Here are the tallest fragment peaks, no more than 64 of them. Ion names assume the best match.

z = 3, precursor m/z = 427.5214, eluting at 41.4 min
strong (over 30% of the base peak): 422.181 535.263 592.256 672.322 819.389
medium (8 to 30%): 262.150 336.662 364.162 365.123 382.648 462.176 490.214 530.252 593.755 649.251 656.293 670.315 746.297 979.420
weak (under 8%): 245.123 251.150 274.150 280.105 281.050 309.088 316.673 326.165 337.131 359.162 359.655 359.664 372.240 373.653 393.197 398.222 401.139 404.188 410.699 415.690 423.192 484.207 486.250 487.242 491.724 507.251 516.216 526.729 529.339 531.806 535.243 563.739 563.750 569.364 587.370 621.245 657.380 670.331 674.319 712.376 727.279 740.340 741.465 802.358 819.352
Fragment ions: 262.150 [y2 +SR]; 422.181 [y3 +C(+57.02)]; 535.263 [y4 +L]; 672.322 [y5 +H]; 336.662 [y5^2]; 819.389 [y6 +F]; 979.420 [y7 +C(+57.02)]; 490.214 [y7^2]; 563.750 [y8^2 +F]; 592.256 [y9^2 +G]; 462.176 [b4]; 746.297 [b6 +FH]; 373.653 [b6^2]; 245.123 [y2-NH3]; 802.358 [y6-NH3]; 274.150 [a3]; 251.150 [int HL]; 365.123 [int GFC(+57.02)]
Shortlist: {"PGFC(+57.02)FHLC(+57.02)SR": "99%"}
Modified residues: carbamidomethylation on C4 and carbamidomethylation on C8
Calculated monoisotopic mass: 1279.5590 Da
Cleavages seen: 8 of 9
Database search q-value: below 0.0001
Precursor neutral mass: 1279.542 Da

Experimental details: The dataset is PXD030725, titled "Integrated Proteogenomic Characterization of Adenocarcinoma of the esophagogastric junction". Biological source: Homo sapiens. Sample details: material: esophagogastric junction tissue. Proteins were proteolysed with trypsin. The data come from autoflex.